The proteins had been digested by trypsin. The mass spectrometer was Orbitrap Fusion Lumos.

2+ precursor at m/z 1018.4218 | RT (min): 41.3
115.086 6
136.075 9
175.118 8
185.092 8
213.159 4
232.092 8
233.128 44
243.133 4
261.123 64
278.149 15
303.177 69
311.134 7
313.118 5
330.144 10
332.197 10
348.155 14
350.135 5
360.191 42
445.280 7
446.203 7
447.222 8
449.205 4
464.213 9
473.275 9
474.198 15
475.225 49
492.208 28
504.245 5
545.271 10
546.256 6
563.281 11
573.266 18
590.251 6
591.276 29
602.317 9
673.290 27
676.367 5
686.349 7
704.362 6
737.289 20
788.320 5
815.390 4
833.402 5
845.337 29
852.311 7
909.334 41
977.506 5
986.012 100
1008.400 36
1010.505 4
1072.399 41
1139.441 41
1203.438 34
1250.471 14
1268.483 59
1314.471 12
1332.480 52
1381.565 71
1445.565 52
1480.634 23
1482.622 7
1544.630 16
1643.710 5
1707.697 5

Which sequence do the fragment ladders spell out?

Given a precursor m/z of 1018.4218 and a charge of 2+, the neutral mass equals 2034.829 Da.

For the y series, read from the C-terminus and start from water plus a proton (19.018):
y1 175.118: +156.100 = R
y? 303.177: +128.059 = possibly Q, or A + G (order not shown)
y? 475.225: +172.048 = possibly D + G (order not shown)
y? 590.251: +115.026 = a gap consistent with D
y? 737.289: +147.038 = M(+15.99)
y? 852.311: +115.022 = D
y? 909.334: +57.023 = G
y? 1072.399: +163.065 = Y
y? 1203.438: +131.039 = M
y? 1332.480: +129.042 = E
y? 1445.565: +113.085 = L/I
y? 1544.630: +99.065 = V
y? 1707.697: +163.067 = Y
From the final y ion to the full peptide (MH+): 328.14 = a gap of unknown composition

b ions, from the N-terminus, starting at a proton (1.007):
b? 232.092: +231.085 = possibly A + C(+57.02) (order not shown)
b? 492.208: +260.116 = possibly L/I + M(+15.99), or P + Y (order not shown)
b? 591.276: +99.068 = V
b? 704.362: +113.086 = L/I
b? 833.402: +129.040 = E

Between the cleavages of b 232.092 and y 1707.697, by the precursor mass: 97.05 = P

These singly charged ions give only part of the sequence: (231.085 Da)PYVLEMYGDM[+15.9949](115.026 Da)(172.048 Da)(128.059 Da)R. I and L are not distinguished.

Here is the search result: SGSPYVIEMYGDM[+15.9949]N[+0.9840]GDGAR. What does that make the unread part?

231.085 Da is SGS, whose residues add up to 231.086.
115.026 Da is N[+0.9840], whose residues add up to 115.027.
172.048 Da is GD, whose residues add up to 172.048.
128.059 Da is GA, whose residues add up to 128.059.
Total: 2034.830 Da calculated, 2034.829 Da from the precursor.

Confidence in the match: confident
Annotation: immonium Y (136.075), y1 (175.118), SP internal (185.092), VI internal (213.159), b3 (232.092), PY-CO internal (233.128), IE internal (243.133), PY internal (261.123), y3 (303.177), b4-H2O (311.134), SPY-H2O internal (330.144), SPY internal (348.155), PYV internal (360.191), SPYV internal (447.222), a5 (464.213), PYVI internal (473.275), b5-H2O (474.198), y5 (475.225), b5 (492.208), a6 (563.281), b6-H2O (573.266), y6 (590.251), b6 (591.276), PYVIE internal (602.317), y7-CH4SO (673.290), a7 (676.367), b7-H2O (686.349), b7 (704.362), y7 (737.289), y8-CH4SO (788.320), b8-H2O (815.390), b8 (833.402), y9-CH4SO (845.337), y8 (852.311), y9 (909.334), y10-CH4SO (1008.400), y10 (1072.399), y11-CH4SO (1139.441), y11 (1203.438), y12-CH4SO (1268.483), y12-H2O (1314.471), y12 (1332.480), y13-CH4SO (1381.565), y13 (1445.565), y14-CH4SO (1480.634), y14 (1544.630), y15 (1707.697)